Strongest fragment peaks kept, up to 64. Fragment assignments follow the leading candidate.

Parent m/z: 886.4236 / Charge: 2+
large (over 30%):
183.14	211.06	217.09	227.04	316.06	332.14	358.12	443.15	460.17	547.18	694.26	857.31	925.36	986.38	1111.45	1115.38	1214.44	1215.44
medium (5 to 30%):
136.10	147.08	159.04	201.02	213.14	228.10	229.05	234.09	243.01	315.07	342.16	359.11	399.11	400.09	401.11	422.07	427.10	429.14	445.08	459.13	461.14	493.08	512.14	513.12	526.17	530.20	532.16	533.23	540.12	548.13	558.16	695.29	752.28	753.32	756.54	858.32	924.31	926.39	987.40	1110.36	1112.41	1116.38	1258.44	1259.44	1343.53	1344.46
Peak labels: 147.08 y1, 332.14 y3, 460.17 y4, 547.18 y5, 694.26 y6, 857.31 y7, 986.38 y8, 1115.38 y9, 1214.44 y10, 1343.53 y11, 217.09 b2, 316.06 b3, 429.14 b4, 558.16 b5, 315.07 y3-NH3, 443.15 y4-NH3, 540.12 b5-H2O, 530.20 a5 or y5-NH3, 136.10 imm. Y, 548.13 y5 isotope, 695.29 y6 isotope, 858.32 y7 isotope, 987.40 y8 isotope, 1116.38 y9 isotope, 1215.44 y10 isotope, 1344.46 y11 isotope
Suggested sequence: TDVLEVEEYFSQGQK
Confidence: secure
Mods: none | Formula: C78H118N18O29 | Calculated monoisotopic mass: 1770.8312 Da | Cleavages seen: 12 of 14 | Species: Trichodesmium erythraeum | Precursor neutral mass: 1770.833 Da | Stretches of unproven order: T1-D2, G13-Q14

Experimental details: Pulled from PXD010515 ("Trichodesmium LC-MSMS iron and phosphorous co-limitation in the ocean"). Material from Trichodesmium erythraeum IMS101 was analysed. Sample conditions: strain: IMS101. The digest was prepared with trypsin. The spectra were recorded on Orbitrap Fusion. Low-resolution MS/MS; allow 0.5 m/z on fragment masses.